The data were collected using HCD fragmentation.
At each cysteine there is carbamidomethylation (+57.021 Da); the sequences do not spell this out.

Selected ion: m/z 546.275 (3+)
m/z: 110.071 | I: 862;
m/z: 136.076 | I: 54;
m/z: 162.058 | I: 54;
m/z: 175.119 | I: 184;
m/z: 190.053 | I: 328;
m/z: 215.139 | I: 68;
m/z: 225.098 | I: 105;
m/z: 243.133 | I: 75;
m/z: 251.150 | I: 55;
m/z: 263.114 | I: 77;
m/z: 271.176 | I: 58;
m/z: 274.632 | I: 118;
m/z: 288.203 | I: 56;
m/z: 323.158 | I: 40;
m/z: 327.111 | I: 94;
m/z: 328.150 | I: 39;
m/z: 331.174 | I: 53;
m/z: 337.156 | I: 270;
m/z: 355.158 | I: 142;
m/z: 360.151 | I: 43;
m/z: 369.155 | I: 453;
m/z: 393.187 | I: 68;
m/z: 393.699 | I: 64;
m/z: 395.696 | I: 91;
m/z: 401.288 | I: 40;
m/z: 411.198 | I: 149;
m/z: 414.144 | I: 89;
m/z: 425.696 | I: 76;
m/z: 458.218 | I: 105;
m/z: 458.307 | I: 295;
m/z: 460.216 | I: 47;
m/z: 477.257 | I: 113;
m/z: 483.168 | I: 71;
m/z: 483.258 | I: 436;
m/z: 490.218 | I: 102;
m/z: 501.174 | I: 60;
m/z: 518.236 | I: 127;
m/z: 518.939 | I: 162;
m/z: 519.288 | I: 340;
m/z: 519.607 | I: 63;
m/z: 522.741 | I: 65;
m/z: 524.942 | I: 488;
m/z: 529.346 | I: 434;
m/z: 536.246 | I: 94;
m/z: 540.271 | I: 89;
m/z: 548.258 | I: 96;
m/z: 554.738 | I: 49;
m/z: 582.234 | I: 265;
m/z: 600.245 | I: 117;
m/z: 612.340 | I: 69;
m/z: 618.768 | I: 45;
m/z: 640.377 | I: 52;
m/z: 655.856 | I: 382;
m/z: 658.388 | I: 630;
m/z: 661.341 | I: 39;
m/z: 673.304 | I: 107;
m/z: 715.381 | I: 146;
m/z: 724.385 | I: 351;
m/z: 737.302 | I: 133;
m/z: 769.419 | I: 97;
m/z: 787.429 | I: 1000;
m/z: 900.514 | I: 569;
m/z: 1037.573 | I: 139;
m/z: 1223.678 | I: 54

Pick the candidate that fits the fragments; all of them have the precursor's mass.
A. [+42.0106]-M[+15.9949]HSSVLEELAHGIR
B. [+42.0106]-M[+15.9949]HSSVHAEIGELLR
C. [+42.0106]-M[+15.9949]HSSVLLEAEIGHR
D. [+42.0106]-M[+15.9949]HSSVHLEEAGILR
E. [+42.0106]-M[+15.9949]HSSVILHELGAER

The answer is D.

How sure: 99%
Fragment matches:
| m/z | ion |
|---|---|
| 787.429 | y7+ |
| 110.071 | imm. H |
| 658.388 | y6+ |
| 900.514 | y8+ |
| 524.942 | precursor-CH4SO+++ |
| 369.155 | b6++ |
| 483.258 | y13+++ |
| 529.346 | y5+ |
| 655.856 | y12++ |
| 724.385 | y13++ |
| 519.288 | y9++ |
| 190.053 | b1+ |
| 458.307 | y4+ |
| 582.234 | b5-H2O+ |
| 175.119 | y1+ |
| 411.198 | internal-HSSV |
| 715.381 | y13-H2O++ |
| 1037.573 | y9+ |
| 737.302 | b6+ |
| 600.245 | b5+ |
| 673.304 | b6-CH4SO+ |
| 225.098 | internal-HS |
| 490.218 | b8++ |
| 769.419 | y7-H2O+ |
| 327.111 | b2+ |
| 536.246 | b5-CH4SO+ |
| 414.144 | b3+ |
| 540.271 | precursor-H2O+++ |
| 263.114 | b2-CH4SO+ |
| 425.696 | b7++ |
| 243.133 | internal-LE |
| 483.168 | b4-H2O+ |
| 612.340 | y11++ |
| 215.139 | internal-LE-CO |
| 501.174 | b4+ |
| 271.176 | y2-NH3+ |
| 288.203 | y2+ |
| 251.150 | internal-HL |
| 1223.678 | y11+ |
| 162.058 | a1+ |
| 640.377 | y6-H2O+ |
| 554.738 | b9++ |
| 618.768 | b11++ |
| 360.151 | b6-H2O++ |
| 401.288 | y3+ |